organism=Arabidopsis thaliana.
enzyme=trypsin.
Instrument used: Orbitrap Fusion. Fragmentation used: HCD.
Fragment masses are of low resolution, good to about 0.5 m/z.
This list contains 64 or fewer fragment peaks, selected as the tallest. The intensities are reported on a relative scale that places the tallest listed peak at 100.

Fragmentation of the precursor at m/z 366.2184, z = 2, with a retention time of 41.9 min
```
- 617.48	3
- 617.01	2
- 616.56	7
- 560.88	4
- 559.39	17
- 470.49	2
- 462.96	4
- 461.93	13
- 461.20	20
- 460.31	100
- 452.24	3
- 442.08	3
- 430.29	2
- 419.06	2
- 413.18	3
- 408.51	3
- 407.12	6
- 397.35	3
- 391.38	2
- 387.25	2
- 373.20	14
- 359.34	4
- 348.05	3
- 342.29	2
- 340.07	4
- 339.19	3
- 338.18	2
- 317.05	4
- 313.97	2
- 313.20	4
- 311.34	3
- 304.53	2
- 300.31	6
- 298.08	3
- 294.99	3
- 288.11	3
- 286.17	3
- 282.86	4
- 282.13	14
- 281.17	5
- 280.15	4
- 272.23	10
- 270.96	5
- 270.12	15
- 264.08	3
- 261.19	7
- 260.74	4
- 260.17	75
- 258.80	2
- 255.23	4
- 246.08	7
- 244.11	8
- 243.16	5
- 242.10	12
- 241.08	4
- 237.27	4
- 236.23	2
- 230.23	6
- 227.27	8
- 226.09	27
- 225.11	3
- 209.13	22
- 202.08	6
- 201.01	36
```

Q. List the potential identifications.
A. DGVSLLK
Reliability: 95%
Next best: none found

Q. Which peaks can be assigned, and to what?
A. y2-18 (242.10), a3 (244.11), y2 (260.17), b3 (272.23), y3 (373.20), y4 (460.31), y4 13C (461.20), y5 (559.39)

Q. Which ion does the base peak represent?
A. m/z 460.31 is y4: the last 4 residues (SLLK), charge 1+.

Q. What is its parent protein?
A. Probable galactinol--sucrose galactosyltransferase 6 (RFS6, Q8RX87), residues 547 to 553; it is shared, with other genes numbering 5.